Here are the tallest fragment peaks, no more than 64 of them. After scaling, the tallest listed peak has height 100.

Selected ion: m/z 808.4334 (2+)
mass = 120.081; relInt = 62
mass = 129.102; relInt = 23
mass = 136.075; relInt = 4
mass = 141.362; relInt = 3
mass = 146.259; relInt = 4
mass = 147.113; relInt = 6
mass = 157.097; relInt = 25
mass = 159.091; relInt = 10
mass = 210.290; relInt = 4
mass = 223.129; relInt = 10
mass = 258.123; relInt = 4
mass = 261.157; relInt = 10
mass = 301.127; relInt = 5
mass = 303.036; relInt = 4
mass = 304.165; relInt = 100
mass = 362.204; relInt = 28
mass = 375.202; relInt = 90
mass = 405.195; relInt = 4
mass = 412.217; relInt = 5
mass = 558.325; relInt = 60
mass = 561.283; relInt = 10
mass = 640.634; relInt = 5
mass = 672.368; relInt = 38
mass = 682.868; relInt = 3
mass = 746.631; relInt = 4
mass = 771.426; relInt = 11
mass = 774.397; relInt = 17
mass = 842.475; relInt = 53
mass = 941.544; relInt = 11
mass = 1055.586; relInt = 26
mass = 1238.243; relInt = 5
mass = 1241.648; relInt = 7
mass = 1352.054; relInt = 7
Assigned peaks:
ion	m/z
immonium F	120.081
a1	129.102
y1	147.113
b1	157.097
immonium W	159.091
internal AW	258.123
y2	261.157
b2	304.165
y3	362.204
b3	375.202
internal FAW	405.195
internal NPVT	412.217
y5	558.325
b4	561.283
y6	672.368
y7	771.426
b6	774.397
y8	842.475
y9	941.544
y10	1055.586
Proposed peptides: {"[Carbamyl]-LFAWNVAVNPVTNK": "highly likely"}
Mods: carbamylation on the N-terminus | Elemental formula: C75H114N20O20 | Explained intensity: 90% | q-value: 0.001 | Measured neutral mass: 1614.852 Da | Stretches of unproven order: P10-V11

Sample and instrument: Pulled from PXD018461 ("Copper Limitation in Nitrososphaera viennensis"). The sample comes from Nitrososphaera viennensis EN76. The study examines how the soil ammonia-oxidizing archaeon Nitrososphaera viennensis responds to copper limitation induced by the chelator TETA. Transcriptomics compared copper-limited and copper-replete cultures. Proteomics covered only two copper-limited cultures harvested on day 13, with no control proteomes. Sample conditions: strain: EN76; material: cells; treatment: copper limitation (TETA chelator); time: 13 days; extract: TRIzol protein extract. For digestion, trypsin was used. Measured on Q Exactive Plus. Note that fragments of known charge are reported as if singly charged.